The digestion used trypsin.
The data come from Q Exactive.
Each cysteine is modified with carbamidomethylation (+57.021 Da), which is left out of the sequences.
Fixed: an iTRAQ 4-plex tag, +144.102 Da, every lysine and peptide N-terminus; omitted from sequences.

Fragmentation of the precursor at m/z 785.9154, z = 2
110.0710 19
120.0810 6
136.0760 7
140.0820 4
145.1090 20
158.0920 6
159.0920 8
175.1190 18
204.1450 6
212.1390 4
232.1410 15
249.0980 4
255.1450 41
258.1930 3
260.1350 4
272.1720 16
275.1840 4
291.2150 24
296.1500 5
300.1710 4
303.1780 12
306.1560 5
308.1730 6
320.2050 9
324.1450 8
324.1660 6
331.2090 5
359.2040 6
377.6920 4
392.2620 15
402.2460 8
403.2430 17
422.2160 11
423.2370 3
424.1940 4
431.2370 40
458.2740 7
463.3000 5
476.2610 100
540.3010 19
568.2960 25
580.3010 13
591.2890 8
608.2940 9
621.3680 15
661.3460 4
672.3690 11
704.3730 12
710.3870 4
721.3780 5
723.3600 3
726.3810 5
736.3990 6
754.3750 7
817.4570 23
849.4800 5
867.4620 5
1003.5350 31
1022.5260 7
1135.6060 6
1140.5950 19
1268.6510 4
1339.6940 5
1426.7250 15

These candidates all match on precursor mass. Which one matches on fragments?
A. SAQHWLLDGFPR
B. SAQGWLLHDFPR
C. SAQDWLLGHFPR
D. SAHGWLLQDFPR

A
b and y ions matched in the spectrum: 16 for A, 8 for B, 8 for C and 6 for D.

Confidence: confident
Marked peaks: imm H 110.0710, imm F 120.0810, tag ion 145.1090, y1-NH3 158.0920, imm W 159.0920, y1 175.1190, a1 204.1450, b1 232.1410, y2-NH3 255.1450, y2 272.1720, a2 275.1840, int. HW-CO 296.1500, int. WL 300.1710, b2 303.1780, int. HW 324.1450, a3 403.2430, b3 431.2370, y4 476.2610, a4 540.3010, b4 568.2960, y5 591.2890, y11-H2O^2 661.3460, y6 704.3730, a5 726.3810, b5 754.3750, y7 817.4570, b6 867.4620, y8 1003.5350, y9 1140.5950, y10 1268.6510, y11 1339.6940